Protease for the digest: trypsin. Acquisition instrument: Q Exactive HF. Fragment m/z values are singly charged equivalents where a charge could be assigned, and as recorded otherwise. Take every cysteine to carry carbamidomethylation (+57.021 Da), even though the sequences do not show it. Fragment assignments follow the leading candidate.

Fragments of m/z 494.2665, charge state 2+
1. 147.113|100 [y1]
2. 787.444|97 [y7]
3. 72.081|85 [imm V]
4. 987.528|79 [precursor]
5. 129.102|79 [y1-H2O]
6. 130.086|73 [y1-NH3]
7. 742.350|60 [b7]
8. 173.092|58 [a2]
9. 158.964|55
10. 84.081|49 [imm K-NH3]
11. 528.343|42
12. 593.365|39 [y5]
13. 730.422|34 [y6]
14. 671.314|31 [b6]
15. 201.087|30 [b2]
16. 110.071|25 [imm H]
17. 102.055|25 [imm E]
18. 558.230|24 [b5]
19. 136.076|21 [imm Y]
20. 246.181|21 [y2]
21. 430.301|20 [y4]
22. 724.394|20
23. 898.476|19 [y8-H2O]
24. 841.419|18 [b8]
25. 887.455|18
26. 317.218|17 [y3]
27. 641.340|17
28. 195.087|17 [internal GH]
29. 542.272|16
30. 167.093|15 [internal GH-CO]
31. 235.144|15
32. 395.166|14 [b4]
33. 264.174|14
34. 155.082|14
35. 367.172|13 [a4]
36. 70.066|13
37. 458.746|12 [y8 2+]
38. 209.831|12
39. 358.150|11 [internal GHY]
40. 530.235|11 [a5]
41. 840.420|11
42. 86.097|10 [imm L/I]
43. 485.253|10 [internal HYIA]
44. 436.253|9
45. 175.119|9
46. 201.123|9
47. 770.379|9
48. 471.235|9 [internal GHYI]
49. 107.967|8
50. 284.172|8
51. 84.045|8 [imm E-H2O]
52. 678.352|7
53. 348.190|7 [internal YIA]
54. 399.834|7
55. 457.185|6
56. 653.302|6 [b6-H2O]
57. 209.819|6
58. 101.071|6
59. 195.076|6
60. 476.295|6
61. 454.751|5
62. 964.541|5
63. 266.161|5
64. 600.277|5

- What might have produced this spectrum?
  #1 AEGHYIAVK - almost certain

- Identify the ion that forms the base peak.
  The identity of the m/z 147.113 peak is y1: the last residue (K), charge 1+.

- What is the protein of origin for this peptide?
  Uncharacterized protein (NVIE_001500, A0A060HFG1), residues 40 to 48.